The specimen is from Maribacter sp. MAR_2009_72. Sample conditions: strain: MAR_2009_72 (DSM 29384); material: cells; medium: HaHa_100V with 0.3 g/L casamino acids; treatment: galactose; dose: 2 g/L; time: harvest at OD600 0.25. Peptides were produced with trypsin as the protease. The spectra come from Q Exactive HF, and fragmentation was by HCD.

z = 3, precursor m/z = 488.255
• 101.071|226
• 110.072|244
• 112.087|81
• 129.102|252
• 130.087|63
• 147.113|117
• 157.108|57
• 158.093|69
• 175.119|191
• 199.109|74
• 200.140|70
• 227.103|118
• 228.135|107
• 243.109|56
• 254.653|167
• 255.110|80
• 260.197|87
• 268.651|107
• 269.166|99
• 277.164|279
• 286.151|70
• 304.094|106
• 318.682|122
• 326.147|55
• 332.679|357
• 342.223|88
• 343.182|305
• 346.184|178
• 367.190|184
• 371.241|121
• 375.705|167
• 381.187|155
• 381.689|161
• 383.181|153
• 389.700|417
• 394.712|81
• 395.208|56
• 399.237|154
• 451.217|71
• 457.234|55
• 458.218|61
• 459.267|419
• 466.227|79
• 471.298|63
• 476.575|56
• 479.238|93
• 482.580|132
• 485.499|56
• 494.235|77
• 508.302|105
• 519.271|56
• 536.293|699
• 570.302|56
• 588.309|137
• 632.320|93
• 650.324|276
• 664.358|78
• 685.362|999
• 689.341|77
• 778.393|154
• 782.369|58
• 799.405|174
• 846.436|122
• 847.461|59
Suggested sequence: REIHQNPELGNR (0.99)
Calculated monoisotopic mass: 1461.7437 Da | Backbone bonds with an ion: 9 of 11 | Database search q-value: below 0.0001 | Measured neutral mass: 1461.743 Da | Order not shown by the fragments: R1-E2, G10-N11
Explained peaks: 101.07 -> imm Q | 110.07 -> imm H | 112.09 -> imm R-NH3 | 157.11 -> y1-H2O | 158.09 -> y1-NH3 | 175.12 -> y1 | 199.11 -> int(PE-CO) | 227.10 -> int(PE) | 243.11 -> int(QN) | 268.65 -> b4^2 | 286.15 -> b2 | 332.68 -> b5^2 | 343.18 -> y6^2 | 346.18 -> y3 | 371.24 -> a3 | 381.19 -> b6-NH3^2 | 389.70 -> b6^2 | 399.24 -> b3 | 459.27 -> y4 | 482.58 -> p-NH3^3 | 494.24 -> b8-NH3^2 | 508.30 -> a4 | 519.27 -> b4-NH3 | 536.29 -> b4 | 570.30 -> y5-H2O | 588.31 -> y5 | 664.36 -> b5 | 685.36 -> y6 | 778.39 -> b6 | 782.37 -> y7-NH3 | 799.41 -> y7